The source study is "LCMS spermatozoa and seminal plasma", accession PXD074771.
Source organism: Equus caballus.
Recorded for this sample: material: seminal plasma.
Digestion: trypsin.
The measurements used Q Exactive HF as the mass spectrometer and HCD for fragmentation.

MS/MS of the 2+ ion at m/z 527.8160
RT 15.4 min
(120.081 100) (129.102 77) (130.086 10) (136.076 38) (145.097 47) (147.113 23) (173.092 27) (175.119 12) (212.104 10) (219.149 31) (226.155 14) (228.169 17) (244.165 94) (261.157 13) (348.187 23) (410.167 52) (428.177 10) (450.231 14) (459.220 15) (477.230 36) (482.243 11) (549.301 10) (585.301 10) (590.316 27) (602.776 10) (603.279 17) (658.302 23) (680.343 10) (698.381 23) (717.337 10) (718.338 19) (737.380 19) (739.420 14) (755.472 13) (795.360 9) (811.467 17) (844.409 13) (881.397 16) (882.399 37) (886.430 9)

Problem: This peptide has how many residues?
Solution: Its length is 10 residues.

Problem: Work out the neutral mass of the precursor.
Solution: Subtract 1.00728 from the m/z and multiply the result by 2: 1053.617 Da.

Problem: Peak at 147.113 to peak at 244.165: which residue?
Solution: The step is 97.052; proline (P) has residue mass 97.053 and matches it.

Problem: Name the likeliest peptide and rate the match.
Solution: NGKGEVIIPK
Match probability: 99%

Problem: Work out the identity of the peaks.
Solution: y1-H2O at 129.102; y1-NH3 at 130.086; y1 at 147.113; y2-H2O at 226.155; y2 at 244.165; b6 at 585.301; b7 at 698.381; y7 at 755.472; b8 at 811.467
Probable co-eluting peptide: VKKDDEEFIESNK/3 at m/z 527.60, with b2 at 228.169; y2 at 261.157; y3 at 348.187; y4 at 477.230; y5 at 590.316; y6 at 737.380; b7 at 844.409